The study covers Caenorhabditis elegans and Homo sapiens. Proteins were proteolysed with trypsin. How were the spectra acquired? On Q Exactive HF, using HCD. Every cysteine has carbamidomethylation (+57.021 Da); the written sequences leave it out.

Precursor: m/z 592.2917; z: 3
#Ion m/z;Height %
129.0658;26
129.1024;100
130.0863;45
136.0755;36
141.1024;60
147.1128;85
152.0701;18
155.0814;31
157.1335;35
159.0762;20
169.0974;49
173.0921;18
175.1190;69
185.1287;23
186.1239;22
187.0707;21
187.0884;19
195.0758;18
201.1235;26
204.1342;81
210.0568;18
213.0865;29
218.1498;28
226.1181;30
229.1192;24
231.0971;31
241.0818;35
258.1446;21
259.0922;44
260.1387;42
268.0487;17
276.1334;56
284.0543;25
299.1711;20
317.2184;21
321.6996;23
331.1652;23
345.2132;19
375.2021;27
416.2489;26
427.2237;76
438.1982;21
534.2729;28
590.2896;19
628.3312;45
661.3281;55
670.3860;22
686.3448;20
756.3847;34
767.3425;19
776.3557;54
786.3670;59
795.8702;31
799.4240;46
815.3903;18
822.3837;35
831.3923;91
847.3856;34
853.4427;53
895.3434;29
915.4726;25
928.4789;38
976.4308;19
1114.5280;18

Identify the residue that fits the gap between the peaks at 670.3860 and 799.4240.
The separation is 129.0380, consistent with glutamate (E) at residue mass 129.0426.

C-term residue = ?
K (lysine).

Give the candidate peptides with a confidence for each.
{"IADRTIEEADADRDGK": "almost certain"}

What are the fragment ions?
147.1128 = y(1), 204.1342 = y(2), 590.2896 = y(5), 661.3281 = y(6), 331.1652 = y(6)++, 776.3557 = y(7), 847.3856 = y(8), 976.4308 = y(9), 795.8702 = y(14)++, 831.3923 = y(15)++, 185.1287 = b(2), 670.3860 = b(6), 799.4240 = b(7), 928.4789 = b(8), 1114.5280 = b(10), 786.3670 = b(14)++, 129.1024 = y(1)-H2O, 130.0863 = y(1)-NH3, 186.1239 = y(2)-H2O, 822.3837 = y(15)-H2O++, 157.1335 = a(2)

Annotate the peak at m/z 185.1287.
You are looking at b(2) at m/z 185.1287, which corresponds to the first 2 residues (IA), charge 1+.